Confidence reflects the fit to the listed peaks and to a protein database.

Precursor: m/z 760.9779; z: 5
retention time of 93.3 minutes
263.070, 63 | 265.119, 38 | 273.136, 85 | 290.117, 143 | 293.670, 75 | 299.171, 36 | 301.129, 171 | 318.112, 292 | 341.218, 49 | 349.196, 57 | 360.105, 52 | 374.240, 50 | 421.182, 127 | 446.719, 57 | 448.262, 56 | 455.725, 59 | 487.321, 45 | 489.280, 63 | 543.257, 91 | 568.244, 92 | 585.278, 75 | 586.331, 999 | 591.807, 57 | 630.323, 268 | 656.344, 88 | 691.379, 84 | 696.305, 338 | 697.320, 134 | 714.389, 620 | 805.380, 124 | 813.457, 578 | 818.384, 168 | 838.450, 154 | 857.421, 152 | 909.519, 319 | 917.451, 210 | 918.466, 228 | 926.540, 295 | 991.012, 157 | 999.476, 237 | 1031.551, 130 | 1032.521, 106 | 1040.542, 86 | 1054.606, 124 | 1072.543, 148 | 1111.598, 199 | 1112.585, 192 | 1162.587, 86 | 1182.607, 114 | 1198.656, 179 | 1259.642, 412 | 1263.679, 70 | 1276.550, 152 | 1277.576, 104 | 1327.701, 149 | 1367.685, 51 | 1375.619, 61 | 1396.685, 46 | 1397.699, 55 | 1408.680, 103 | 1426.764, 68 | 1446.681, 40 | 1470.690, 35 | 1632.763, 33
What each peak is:
805.380 y7
918.466 y8 +L
1031.551 y9 +I
1162.587 y10 +M
1259.642 y11 +P
630.323 y11^2
421.182 b4
696.305 b6 +FQ
455.725 b8^2 +IT
446.719 b8-H2O^2
Sequence: HAPDFQITYCVDPLRQAIAESWPMILDDSNARK
Estimated probability: 90%
Other candidates: none
Molecular formula: C168H258N46O51S2; Calculated monoisotopic mass: 3799.8451 Da; Explained intensity: 19%; Bonds covered: 8 of 32; Protein match: L-threonine 3-dehydrogenase, mitochondrial (Tdh, Q8K3F7); Position in protein: 310-342; Taxon: Mus musculus

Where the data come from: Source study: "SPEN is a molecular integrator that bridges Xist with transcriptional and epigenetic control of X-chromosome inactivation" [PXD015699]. Material from Mus musculus was analysed. Experimental condition: material: nuclear extract; extract: GFP-trap immunoprecipitate. Proteolysis: trypsin. Fragmentation was carried out by HCD, with Q Exactive HF-X as the instrument.